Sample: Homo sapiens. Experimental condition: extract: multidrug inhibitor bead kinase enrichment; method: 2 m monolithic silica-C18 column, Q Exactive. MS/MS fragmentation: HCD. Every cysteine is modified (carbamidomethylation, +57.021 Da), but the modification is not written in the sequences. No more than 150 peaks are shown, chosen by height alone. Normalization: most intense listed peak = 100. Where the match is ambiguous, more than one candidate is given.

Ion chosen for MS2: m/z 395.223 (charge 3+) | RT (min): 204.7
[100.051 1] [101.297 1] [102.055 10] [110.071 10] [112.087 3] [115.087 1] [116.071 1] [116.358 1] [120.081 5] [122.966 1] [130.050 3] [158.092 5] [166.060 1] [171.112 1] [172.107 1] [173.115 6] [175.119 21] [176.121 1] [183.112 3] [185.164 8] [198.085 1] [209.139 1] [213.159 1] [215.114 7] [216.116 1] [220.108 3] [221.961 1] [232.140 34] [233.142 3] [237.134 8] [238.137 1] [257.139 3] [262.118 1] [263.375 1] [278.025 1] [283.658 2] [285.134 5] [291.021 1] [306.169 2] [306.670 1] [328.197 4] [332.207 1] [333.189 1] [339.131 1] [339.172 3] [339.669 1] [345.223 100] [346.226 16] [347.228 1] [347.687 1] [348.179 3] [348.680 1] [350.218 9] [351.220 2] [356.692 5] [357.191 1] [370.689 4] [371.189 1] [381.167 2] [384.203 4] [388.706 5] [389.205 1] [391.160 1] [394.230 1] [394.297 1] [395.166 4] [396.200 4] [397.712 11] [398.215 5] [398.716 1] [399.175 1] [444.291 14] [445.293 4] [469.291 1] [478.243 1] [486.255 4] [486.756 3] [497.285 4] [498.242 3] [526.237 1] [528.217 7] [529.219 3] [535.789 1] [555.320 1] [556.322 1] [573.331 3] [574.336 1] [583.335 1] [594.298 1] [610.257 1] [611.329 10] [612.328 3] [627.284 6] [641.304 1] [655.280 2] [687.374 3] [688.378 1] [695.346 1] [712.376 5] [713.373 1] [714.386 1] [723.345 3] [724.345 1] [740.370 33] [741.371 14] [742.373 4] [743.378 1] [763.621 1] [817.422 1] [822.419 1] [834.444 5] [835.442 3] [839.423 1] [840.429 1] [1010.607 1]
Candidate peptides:
* IVHFNEVIGR (confidence 99%)
Chemical formula: C54H86N16O14
Explained intensity: 83%
Protein match: Hepatocyte growth factor receptor (MET, P08581)
Location: 1077-1086
Precursor neutral mass: 1182.647 Da
Interpreted peaks:
102.055,immonium E
110.071,immonium H
112.087,immonium R-NH3
120.081,immonium F
158.092,y1-NH3
171.112,internal IG
173.115,y3(2+)
175.119,y1
176.121,y1 iso1
185.164,a2
209.139,internal VH-CO
213.159,b2
215.114,y2-NH3
216.116,y2-NH3 iso1
232.140,y2
233.142,y2 iso1
237.134,internal VH
238.137,internal VH iso1
257.139,internal HF-CO
262.118,internal FN
285.134,internal HF
306.169,b5(2+)
306.670,b5(2+) iso1
328.197,y3-NH3
332.207,b3-H2O
345.223,y3
346.226,y3 iso1
347.228,y3 iso2
350.218,b3
351.220,b3 iso1
370.689,b6(2+)
371.189,b6(2+) iso1
384.203,internal VHF
391.160,internal FNE
399.175,internal HFN
444.291,y4
445.293,y4 iso1
469.291,a4
486.255,y8(2+)
486.756,y8(2+) iso1
497.285,b4
498.242,internal VHFN
528.217,internal HFNE
529.219,internal HFNE iso1
535.789,y9(2+)
555.320,y5-H2O
556.322,y5-H2O iso1
573.331,y5
574.336,y5 iso1
583.335,a5
594.298,b5-NH3
611.329,b5
612.328,b5 iso1
687.374,y6
688.378,y6 iso1
712.376,a6
713.373,a6 iso1
723.345,b6-NH3
724.345,b6-NH3 iso1
740.370,b6
741.371,b6 iso1
742.373,b6 iso2
743.378,b6 iso3
817.422,y7-NH3
822.419,b7-NH3
834.444,y7
835.442,y7 iso1